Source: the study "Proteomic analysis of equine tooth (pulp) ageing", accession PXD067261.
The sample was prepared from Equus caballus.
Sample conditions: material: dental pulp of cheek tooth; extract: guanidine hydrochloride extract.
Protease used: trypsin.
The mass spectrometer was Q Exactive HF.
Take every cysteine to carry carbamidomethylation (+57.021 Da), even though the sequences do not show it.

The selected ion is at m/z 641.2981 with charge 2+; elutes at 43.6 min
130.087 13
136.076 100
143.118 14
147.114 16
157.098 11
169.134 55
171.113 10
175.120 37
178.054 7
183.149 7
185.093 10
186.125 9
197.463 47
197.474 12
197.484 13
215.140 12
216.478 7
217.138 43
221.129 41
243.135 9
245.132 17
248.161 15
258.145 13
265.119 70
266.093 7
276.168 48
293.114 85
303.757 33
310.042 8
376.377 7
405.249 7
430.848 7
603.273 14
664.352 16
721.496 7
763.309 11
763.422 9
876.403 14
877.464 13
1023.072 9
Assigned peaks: {"136.08": "imm Y", "175.12": "y1", "215.14": "int EL-CO", "243.14": "int EL", "265.12": "a2", "276.17": "y2", "293.11": "b2", "603.27": "y5", "763.31": "y6", "876.40": "y7"}
Suggested sequence: YELLCPDN(deam)TR 99%
Formula: C54H84N14O20S
Calculated monoisotopic mass: 1280.5707 Da
Precursor mass error: +8.5 ppm
Protein match: Lactotransferrin (LTF, O77811)
Protein positions: 233-242
Species: Equus caballus
Precursor neutral mass: 1280.582 Da
Residues whose order the peaks leave open: Y1-E2, P6-N8